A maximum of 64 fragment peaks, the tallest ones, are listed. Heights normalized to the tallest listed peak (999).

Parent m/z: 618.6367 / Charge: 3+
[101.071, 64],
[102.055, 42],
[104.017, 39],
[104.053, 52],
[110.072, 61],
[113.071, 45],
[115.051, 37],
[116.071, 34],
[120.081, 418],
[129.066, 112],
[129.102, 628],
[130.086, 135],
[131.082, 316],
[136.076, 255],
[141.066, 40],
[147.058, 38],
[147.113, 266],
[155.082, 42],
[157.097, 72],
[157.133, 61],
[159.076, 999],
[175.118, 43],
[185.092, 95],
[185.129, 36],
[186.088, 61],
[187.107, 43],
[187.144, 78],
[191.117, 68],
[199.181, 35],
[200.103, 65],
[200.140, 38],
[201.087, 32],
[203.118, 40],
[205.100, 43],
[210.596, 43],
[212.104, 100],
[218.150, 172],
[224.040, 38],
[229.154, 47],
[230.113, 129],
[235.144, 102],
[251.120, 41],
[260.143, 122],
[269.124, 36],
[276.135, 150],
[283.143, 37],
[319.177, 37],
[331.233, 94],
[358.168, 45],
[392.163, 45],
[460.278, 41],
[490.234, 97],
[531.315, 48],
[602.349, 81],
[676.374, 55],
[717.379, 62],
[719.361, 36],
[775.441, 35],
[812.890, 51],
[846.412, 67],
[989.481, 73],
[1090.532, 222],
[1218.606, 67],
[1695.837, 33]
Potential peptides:
1) TGAGAFMKTE(me)EDAAELAK (80%)
2) TGAGAFMKTEE(me)DAAELAK (5%)
Positional isomers that this scan does not fully resolve.
Source protein: Pyrimidine-nucleoside phosphorylase (pdp, P39142) | Protein positions: 202-219 | Protein's organism: Bacillus subtilis | Measured neutral mass: 1852.888 Da
Peak identities (first sequence): 101.071 internal GA-CO; 102.055 imm. E; 104.053 imm. M; 120.081 imm. F; 129.066 internal GA; 129.102 y1-H2O; 130.086 y1-NH3; 131.082 a2; 141.066 b2-H2O; 147.113 y1; 157.133 internal LA-CO; 159.076 b2; 185.129 internal LA; 186.088 internal GAG; 200.103 internal AGA; 200.140 y2-H2O; 201.087 internal AE; 212.104 b3-H2O; 218.150 y2; 230.113 b3; 260.143 internal MK; 269.124 b4-H2O; 276.135 internal GAF; 331.233 y3; 358.168 b5; 460.278 y4; 531.315 y5; 602.349 y6; 717.379 y7; 812.890 y15(2+); 846.412 y8; 989.481 y9; 1090.532 y10; 1218.606 y11; 1695.837 y16

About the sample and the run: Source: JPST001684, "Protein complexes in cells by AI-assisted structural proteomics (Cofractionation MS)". The sample analysed here came from Bacillus subtilis subsp. subtilis str. 168. Experimental condition: strain: 168. For digestion, trypsin was used. Data acquired on Q Exactive.